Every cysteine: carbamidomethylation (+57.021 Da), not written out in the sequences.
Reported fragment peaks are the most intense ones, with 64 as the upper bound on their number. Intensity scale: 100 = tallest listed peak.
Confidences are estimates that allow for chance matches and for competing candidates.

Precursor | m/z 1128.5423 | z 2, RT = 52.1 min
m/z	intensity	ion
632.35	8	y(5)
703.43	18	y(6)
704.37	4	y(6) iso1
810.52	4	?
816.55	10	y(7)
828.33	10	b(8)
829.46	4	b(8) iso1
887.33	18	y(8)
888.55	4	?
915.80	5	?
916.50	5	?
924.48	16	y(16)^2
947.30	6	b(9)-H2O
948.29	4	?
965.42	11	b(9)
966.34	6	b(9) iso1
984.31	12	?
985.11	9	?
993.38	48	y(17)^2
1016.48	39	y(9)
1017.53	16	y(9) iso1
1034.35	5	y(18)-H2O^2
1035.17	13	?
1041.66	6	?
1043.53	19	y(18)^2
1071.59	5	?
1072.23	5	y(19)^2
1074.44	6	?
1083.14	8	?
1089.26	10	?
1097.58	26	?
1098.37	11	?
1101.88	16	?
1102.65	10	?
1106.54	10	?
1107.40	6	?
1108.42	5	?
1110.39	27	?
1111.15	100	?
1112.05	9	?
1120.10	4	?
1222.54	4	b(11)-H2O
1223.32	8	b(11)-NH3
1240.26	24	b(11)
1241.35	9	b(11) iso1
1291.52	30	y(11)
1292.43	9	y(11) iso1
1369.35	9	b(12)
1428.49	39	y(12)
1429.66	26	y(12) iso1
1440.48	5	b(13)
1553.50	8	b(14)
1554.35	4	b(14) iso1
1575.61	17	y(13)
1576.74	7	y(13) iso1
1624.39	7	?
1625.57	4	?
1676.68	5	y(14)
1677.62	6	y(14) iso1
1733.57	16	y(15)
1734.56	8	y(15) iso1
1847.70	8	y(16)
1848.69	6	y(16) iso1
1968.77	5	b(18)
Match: IGTHNGTFHCDEALACALLR, probability 0.99
Calculated monoisotopic mass: 2255.0576 Da | Mass error: +5.5 ppm | Cleavages seen: 15 of 19 | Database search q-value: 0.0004 | Source protein: MYG1 exonuclease (MYG1, Q9HB07)

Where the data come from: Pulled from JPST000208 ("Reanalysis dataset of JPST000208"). Biological source: Homo sapiens. The sample: material: cultured cells; health: colorectal cancer; mixed cell lines: SW480 (non-metastatic) and SW620 (metastatic). The peptides result from digestion with trypsin. Mass spectrometer: LTQ Orbitrap Velos. MS2 resolution: low (0.5 m/z tolerance).